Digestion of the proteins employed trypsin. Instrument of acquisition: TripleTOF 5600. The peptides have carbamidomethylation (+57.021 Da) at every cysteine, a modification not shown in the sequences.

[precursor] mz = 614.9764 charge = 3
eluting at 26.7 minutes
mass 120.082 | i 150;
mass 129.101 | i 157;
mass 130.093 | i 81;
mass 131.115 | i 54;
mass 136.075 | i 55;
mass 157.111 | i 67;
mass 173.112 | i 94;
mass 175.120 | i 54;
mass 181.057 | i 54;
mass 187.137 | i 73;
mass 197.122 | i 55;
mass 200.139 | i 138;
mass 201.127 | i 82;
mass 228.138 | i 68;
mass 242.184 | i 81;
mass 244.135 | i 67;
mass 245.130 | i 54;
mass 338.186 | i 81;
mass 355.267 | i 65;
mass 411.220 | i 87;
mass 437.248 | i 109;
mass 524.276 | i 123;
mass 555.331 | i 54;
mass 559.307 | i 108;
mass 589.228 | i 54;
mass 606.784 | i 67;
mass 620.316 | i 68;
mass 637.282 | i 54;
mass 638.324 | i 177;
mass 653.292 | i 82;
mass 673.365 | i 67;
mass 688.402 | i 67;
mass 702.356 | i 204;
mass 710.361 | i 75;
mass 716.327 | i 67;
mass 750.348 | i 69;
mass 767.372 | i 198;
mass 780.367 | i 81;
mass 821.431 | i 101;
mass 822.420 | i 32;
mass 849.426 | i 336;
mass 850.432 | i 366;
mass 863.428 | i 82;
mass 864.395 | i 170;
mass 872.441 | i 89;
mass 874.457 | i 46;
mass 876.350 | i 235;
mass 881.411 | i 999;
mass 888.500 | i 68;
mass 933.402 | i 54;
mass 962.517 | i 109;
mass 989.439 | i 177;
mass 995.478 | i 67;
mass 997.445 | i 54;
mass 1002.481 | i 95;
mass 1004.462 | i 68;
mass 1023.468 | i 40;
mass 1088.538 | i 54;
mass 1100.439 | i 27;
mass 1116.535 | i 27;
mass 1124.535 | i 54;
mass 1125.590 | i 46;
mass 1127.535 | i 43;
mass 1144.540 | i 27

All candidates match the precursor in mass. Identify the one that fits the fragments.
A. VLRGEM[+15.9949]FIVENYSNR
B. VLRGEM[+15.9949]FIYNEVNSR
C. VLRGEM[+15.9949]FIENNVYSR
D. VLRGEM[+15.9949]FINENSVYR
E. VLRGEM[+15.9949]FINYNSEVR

D, VLRGEM[+15.9949]FINENSVYR. Matched ions (b and y): 8 for A, 9 for B, 9 for C, 12 for D and 9 for E.

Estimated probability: 0.99
Assignments: 881.411 -> y7 | 850.432 -> b7 isotope | 849.426 -> b7 | 702.356 -> b6 | 767.372 -> y6 | 638.324 -> y5 | 864.395 -> y7-NH3 | 120.082 -> imm F | 524.276 -> y4 | 962.517 -> b8 | 437.248 -> y3 | 821.431 -> a7 | 872.441 -> y14++ | 863.428 -> y14-H2O++ | 338.186 -> y2 | 750.348 -> y6-NH3 | 620.316 -> y5-H2O | 157.111 -> y1-H2O | 136.075 -> imm Y | 175.120 -> y1 | 555.331 -> b5 | 1124.535 -> y9-NH3